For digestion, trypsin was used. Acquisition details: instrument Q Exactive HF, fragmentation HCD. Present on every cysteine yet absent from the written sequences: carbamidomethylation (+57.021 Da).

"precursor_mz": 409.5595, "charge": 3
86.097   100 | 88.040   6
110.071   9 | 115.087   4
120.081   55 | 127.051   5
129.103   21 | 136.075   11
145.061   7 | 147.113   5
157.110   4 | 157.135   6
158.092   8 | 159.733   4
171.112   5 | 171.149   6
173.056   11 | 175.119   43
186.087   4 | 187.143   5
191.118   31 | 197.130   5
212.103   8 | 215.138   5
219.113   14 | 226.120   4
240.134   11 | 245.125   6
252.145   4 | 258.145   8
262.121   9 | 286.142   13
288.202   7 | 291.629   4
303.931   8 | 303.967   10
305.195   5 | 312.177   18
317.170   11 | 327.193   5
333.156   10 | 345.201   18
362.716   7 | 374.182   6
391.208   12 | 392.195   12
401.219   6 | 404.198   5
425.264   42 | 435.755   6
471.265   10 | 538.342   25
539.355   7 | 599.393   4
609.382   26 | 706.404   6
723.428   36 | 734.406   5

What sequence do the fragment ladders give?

The precursor at m/z 409.5595, charge 3+, has a neutral mass of 1225.657 Da.

y series (read from the C-terminus; start 19.018, water plus a proton):
y1 175.119: +156.101 = R
y2 312.177: +137.058 = H
y3 425.264: +113.087 = L/I
y4 538.342: +113.078 = L/I
y5 609.382: +71.040 = A
y6 723.428: +114.046 = N
MH+ minus the last y ion: 503.24 = a gap (residues unknown)

b series read N-terminus first; origin at a proton (1.007):
b2 173.056: +172.049 = perhaps D + G (order unknown)
b3 286.142: +113.086 = L/I

Across the two ladders, b 286.142 to the complement of y 723.428: 218.10 = perhaps A + F (order unknown)

These singly charged ions give only part of the sequence: (172.049 Da)L(218.10 Da)NALLHR. Read L as L or I.

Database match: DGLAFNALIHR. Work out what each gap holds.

Gap 172.049 -> DG (172.048)
Gap 218.10 -> AF (218.106)
Whole peptide: calculated 1225.657 Da, measured 1225.657.

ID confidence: 0.99
Ions assigned:
imm L/I	86.097
a1	88.040
imm H	110.071
imm F	120.081
a2	145.061
y1-NH3	158.092
int GL	171.112
b2	173.056
y1	175.119
int NA	186.087
int AF-CO	191.118
int AF	219.113
a3	258.145
int FN	262.121
b3	286.142
y5++	305.195
y2	312.177
int AFN	333.156
y3	425.264
y7++	435.755
y8++	471.265
y4	538.342
y5	609.382
y6-NH3	706.404
y6	723.428